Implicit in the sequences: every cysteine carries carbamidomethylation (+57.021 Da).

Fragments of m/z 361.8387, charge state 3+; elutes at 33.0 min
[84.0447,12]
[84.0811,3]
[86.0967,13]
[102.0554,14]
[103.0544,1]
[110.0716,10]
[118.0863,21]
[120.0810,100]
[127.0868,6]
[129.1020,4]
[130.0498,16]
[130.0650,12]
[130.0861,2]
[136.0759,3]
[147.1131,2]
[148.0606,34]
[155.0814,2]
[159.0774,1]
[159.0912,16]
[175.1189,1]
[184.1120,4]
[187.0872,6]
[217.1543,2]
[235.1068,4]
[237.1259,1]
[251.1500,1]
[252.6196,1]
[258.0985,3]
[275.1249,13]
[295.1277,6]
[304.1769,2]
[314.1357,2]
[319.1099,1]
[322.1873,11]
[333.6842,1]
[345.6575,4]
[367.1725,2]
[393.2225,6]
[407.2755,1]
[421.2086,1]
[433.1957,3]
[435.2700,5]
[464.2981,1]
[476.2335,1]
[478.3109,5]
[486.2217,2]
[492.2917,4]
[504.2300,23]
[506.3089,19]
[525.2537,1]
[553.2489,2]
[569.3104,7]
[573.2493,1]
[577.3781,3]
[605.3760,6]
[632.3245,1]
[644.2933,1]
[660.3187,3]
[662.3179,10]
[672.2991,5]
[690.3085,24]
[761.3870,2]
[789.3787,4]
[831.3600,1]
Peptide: HHSAAWVFE (firm, 99%)
Modifications: none | Formula: C51H66N14O13 | Calculated mass: 1082.4934 Da | Precursor mass error: +0.8 ppm | Matched intensity: 63% | Cleavages seen: 6 of 8 | Protein match: Nucleoside diphosphate kinase (SMACR_04392, A0A8S8ZKY4) | Species: Sordaria macrospora | Specificity: one end was not made by the enzyme | Order taken from the database: S3-A4
Interpreted peaks: y1 at 148.0606, y2 at 295.1277, b2 at 275.1249, b4 at 433.1957, b5 at 504.2300, b5 2+ at 252.6196, b6 at 690.3085, b6 2+ at 345.6575, b7 at 789.3787, y1-H2O at 130.0498, b5-H2O at 486.2217, b6-H2O at 672.2991, a5 at 476.2335, a6 at 662.3179, a7 at 761.3870, int(SA) at 159.0774, int(HSAA) at 367.1725, imm E-H2O at 84.0447, imm E at 102.0554, imm H at 110.0716, imm F at 120.0810, imm W at 159.0912

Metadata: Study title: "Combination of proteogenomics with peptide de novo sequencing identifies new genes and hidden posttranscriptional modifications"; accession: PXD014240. Sample from Sordaria macrospora. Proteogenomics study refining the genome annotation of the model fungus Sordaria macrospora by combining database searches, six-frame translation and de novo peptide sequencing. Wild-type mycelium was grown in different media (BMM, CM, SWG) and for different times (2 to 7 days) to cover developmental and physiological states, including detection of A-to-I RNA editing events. Conditions of this sample: strain: R19027 (wild type); genotype: wild type; genome: PRJNA391581; material: mycelium; time: 7 days; medium: BMM liquid medium; method: trypsin digestion, pH 8. Proteolysis was carried out with trypsin.